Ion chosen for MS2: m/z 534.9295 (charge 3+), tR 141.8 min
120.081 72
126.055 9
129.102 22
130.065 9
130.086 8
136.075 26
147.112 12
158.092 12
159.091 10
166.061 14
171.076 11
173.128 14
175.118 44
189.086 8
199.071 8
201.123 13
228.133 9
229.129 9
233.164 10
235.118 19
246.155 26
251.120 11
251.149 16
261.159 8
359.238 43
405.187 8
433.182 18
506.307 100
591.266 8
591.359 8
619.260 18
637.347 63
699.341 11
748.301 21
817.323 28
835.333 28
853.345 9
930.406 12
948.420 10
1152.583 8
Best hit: ESPHWESLMFLAR
Probability: 99%
Formula: C73H107N19O20S
Share of listed intensity explained: 72%
Cleavages seen: 7 of 12
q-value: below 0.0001
Protein's organism: Sparus aurata
Observed mass: 1601.767 Da
Order taken from the database: E1-H4, W5-S7
Peak assignments:
- 120.081: imm(F)
- 158.092: y1-NH3
- 159.091: imm(W)
- 173.128: int SL-CO
- 175.118: y1
- 189.086: a2
- 199.071: b2-H2O
- 201.123: int SL
- 229.129: y2-NH3
- 233.164: int FL-CO
- 235.118: int PH
- 246.155: y2
- 261.159: int FL
- 359.238: y3
- 433.182: b4-H2O
- 506.307: y4
- 619.260: b5-H2O
- 637.347: y5
- 748.301: b6-H2O
- 835.333: b7-H2O
- 853.345: b7
- 948.420: b8-H2O
- 1152.583: y9

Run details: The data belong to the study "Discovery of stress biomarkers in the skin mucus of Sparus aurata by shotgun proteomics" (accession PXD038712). The sample originates from Sparus aurata. Experimental condition: material: skin mucus; treatment: hypoxia. Proteins were proteolysed with trypsin. For these measurements the instrument was Q Exactive.